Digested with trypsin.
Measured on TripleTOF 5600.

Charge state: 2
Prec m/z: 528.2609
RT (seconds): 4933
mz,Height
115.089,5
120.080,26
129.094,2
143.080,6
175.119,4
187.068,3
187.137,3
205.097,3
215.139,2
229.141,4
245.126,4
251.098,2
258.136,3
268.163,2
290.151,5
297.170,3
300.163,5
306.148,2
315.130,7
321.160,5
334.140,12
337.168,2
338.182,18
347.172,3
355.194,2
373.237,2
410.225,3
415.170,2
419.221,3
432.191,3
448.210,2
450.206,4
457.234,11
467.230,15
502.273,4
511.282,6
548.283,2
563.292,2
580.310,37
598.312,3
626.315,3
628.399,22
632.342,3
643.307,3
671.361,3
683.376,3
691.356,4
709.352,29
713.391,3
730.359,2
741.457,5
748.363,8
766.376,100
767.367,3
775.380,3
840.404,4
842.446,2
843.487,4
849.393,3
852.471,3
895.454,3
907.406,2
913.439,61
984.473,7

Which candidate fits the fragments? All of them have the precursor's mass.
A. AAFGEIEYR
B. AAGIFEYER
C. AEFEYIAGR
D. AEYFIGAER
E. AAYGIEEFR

A, peptide AAFGEIEYR.

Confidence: 99%
Fragment assignments: 120.080 is immonium F; 143.080 is b2; 175.119 is y1; 205.097 is int(FG); 290.151 is b3; 321.160 is y2-NH3; 334.140 is int(FGE); 338.182 is y2; 347.172 is b4; 450.206 is y3-NH3; 467.230 is y3; 580.310 is y4; 709.352 is y5; 748.363 is y6-H2O; 766.376 is y6; 913.439 is y7; 984.473 is y8